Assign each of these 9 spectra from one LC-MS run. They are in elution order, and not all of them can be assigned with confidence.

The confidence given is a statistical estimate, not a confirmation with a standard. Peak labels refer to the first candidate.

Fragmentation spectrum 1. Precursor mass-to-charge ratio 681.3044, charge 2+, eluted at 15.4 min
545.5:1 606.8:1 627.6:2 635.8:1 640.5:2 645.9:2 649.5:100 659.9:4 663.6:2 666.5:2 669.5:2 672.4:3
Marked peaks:
* 672.4 = precursor-H2O++
Match: [+229.1629]-GEEM[+15.9949]TFSC[+57.0215]R
Certainty: 0.60

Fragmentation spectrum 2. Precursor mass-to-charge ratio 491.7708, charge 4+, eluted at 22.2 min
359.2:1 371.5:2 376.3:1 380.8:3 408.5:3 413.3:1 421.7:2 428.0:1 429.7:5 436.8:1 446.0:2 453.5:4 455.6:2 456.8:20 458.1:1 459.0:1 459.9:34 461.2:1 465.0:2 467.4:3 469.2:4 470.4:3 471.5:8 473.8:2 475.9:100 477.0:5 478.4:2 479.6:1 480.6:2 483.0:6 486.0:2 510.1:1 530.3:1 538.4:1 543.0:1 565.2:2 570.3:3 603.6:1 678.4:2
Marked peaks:
* 565.2 = y4
* 678.4 = y5
* 570.3 = b6++
Match: [+229.1629]-M[+15.9949]GNK[+229.1629]PHM[+15.9949]IQVYR
Certainty: 0.90
Calculated monoisotopic mass: 1963.0538 Da; Share of listed intensity explained: 3%

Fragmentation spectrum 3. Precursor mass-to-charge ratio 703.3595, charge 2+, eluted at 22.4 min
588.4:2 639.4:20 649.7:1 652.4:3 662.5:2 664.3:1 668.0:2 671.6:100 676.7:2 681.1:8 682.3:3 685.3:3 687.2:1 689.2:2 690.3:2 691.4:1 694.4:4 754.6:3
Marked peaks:
* 652.4 = y3
* 639.4 = b3
* 754.6 = b4
* 694.4 = precursor-H2O++
Match: [+229.1629]-M[+15.9949]VYDM[+15.9949]EK[+229.1629]
Certainty: 0.90
Calculated monoisotopic mass: 1404.7035 Da; Share of listed intensity explained: 19%

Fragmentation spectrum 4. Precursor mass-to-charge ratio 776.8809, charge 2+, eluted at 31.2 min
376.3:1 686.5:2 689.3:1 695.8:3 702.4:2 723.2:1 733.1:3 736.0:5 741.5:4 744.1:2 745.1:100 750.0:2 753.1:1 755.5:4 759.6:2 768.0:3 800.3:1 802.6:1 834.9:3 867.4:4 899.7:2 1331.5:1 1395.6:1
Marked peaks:
* 376.3 = y1
* 686.5 = y3
* 867.4 = b5
* 768.0 = precursor-H2O++
Match: [+229.1629]-SM[+15.9949]C[+57.0215]ENFYK[+229.1629]
Certainty: 0.90
Calculated monoisotopic mass: 1551.7467 Da; Share of listed intensity explained: 7%

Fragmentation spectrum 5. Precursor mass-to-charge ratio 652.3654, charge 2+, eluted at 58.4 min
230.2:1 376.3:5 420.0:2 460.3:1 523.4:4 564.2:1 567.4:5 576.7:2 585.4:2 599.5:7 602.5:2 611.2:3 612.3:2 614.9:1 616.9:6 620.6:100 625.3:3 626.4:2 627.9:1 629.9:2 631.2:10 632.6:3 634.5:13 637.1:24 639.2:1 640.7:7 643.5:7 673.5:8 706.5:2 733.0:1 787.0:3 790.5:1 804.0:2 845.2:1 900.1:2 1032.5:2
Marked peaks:
* 631.2 = y5
* 673.5 = b4
* 643.5 = precursor-H2O++
Match: [+229.1629]-SQIDM[+15.9949]LVPR
Certainty: 0.90
Calculated monoisotopic mass: 1302.7169 Da; Share of listed intensity explained: 11%

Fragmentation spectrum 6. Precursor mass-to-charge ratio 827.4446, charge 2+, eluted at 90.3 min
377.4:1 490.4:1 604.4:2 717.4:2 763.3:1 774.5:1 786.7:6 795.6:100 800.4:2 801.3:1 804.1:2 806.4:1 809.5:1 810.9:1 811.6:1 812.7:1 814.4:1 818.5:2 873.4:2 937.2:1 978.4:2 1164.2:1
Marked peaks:
* 804.1 = b5
* 818.5 = precursor-H2O++
Match: [+229.1629]-FLNLSSSPSM[+15.9949]AVR
Certainty: 0.90
Calculated monoisotopic mass: 1652.8759 Da; Share of listed intensity explained: 3%

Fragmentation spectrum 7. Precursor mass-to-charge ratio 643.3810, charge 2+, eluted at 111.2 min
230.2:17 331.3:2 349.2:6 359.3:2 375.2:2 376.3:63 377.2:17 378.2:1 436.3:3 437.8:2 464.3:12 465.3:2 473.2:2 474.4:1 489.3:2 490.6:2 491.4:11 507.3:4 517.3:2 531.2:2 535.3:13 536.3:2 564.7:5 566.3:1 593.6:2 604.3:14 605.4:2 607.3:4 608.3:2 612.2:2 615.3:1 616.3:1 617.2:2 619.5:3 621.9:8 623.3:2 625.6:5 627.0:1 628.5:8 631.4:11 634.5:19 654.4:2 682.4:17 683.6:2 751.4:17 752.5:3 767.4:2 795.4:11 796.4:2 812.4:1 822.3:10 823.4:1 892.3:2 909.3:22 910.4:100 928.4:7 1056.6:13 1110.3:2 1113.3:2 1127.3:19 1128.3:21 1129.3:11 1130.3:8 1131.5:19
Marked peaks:
* 376.3 = y1
* 491.4 = y2
* 604.3 = y3
* 751.4 = y4
* 822.3 = y5
* 377.2 = b1
* 464.3 = b2
* 535.3 = b3
* 682.4 = b4
* 795.4 = b5
* 910.4 = b6
* 359.3 = y1-NH3
* 517.3 = b3-H2O
* 349.2 = a1
* 436.3 = a2
* 507.3 = a3
* 654.4 = a4
* 634.5 = precursor-H2O++
* 378.2 = b1 13C
* 465.3 = b2 13C
* 536.3 = b3 13C
* 605.4 = y3 13C
* 752.5 = y4 13C
* 796.4 = b5 13C
* 823.4 = y5 13C
Match: [+229.1629]-FSAFLDK[+229.1629]
Certainty: 0.99
Calculated monoisotopic mass: 1284.7484 Da; Share of listed intensity explained: 61%

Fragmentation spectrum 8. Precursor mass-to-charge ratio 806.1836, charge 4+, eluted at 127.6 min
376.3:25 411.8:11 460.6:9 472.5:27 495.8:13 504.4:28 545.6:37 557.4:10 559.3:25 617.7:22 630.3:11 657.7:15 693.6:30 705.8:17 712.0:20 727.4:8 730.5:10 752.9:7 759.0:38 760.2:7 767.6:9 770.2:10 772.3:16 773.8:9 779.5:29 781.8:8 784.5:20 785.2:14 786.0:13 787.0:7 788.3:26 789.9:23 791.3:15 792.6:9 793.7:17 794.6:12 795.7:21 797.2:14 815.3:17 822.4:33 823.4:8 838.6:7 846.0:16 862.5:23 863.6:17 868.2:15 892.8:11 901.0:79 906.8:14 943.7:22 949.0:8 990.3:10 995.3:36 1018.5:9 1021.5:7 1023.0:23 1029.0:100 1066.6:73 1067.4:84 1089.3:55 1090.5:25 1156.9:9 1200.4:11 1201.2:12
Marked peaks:
* 376.3 = y1
* 504.4 = y2
* 730.5 = y4
* 862.5 = y13++
* 1018.5 = y16++
* 1067.4 = y17++
* 557.4 = b4
* 822.4 = b7
* 545.6 = b10++
* 784.5 = y5-NH3
* 823.4 = b7 13C
Match: [+229.1629]-AAQGPPAPAVPPNTDVM[+15.9949]AC[+57.0215]TQTALLQK[+229.1629]
Certainty: 0.90
Calculated monoisotopic mass: 3220.6990 Da; Share of listed intensity explained: 21%

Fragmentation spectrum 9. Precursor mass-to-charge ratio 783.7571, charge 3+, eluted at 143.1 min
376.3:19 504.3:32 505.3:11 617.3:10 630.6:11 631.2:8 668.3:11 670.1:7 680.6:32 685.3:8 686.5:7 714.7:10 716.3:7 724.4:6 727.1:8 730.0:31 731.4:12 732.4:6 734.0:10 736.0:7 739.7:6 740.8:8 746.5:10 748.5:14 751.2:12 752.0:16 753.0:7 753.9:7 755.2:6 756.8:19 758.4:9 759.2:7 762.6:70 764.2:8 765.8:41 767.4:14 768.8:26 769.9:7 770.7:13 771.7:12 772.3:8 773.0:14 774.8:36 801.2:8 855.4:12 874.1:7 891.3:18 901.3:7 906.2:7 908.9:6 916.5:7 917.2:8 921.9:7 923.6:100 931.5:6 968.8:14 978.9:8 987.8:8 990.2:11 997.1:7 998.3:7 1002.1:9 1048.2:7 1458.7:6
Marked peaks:
* 376.3 = y1
* 504.3 = y2
* 617.3 = y3
* 731.4 = y4
* 891.3 = y5
* 685.3 = b5
* 855.4 = b7
* 630.6 = b10++
* 680.6 = b11++
* 1458.7 = b12
* 730.0 = b12++
* 923.6 = b15++
* 987.8 = b16++
* 724.4 = b6-H2O
* 505.3 = y2 13C
* 732.4 = y4 13C
Match: [+229.1629]-GIADVGLM[+15.9949]EEVVC[+57.0215]NIQK[+229.1629]
Certainty: 0.90
Calculated monoisotopic mass: 2348.2485 Da; Share of listed intensity explained: 36%

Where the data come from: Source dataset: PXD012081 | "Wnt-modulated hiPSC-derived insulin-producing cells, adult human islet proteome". Source species: Homo sapiens. Sample conditions: run type: fraction series; material: hiPSC-derived pancreatic endocrine cells and adult pancreatic islets (mixed in TMT pool); extract: basic pH reversed-phase peptide fraction. Protein cleavage by trypsin. MS/MS on Orbitrap Fusion, fragmentation by CID. The fragment scans are low resolution (about ±0.5 m/z).